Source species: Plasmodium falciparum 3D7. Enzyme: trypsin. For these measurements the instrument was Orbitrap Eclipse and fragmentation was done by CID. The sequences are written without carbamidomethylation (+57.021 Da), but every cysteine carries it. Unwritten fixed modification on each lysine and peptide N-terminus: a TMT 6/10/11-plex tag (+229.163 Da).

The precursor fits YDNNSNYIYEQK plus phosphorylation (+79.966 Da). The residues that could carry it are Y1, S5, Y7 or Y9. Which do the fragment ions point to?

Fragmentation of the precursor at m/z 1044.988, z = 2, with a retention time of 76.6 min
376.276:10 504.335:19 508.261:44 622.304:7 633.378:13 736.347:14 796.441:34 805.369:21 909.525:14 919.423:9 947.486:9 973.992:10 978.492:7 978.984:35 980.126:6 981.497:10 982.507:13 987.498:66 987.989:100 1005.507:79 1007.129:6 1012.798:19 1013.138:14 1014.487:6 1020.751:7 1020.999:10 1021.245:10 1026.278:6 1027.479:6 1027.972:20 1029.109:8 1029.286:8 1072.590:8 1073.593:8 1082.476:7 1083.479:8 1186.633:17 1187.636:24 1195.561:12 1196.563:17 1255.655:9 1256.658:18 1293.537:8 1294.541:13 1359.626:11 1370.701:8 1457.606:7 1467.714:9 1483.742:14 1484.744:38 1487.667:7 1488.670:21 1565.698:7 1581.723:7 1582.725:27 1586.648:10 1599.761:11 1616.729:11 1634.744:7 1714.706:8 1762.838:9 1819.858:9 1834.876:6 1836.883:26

S5 fits y6 at 1072.590 and y7 at 1186.633; the alternative, Y7, fails to. Fits S5, not Y1: b2 at 508.261, b3 at 622.304 and b4 at 736.347. A fit to y4 at 796.441, y5 at 909.525 and y7 at 1186.633 is obtained with S5 and not with Y9. The modification is located at S5, i.e. YDNNS(ph)NYIYEQK.

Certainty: 0.99
Explained peaks:
y1 376.276
y2 504.335
y3 633.378
y4 796.441
y5 909.525
y6 1072.590
y7 1186.633
y10 1581.723
b2 508.261
b3 622.304
b4 736.347
b8 1293.537
y8-H3PO4 1255.655
y10-H3PO4 1483.742
b5-H3PO4 805.369
b7-H3PO4 1082.476
b8-H3PO4 1195.561
b10-H3PO4 1487.667
y6 13C 1073.593
b7-H3PO4 13C 1083.479
y7 13C 1187.636
b8 13C 1294.541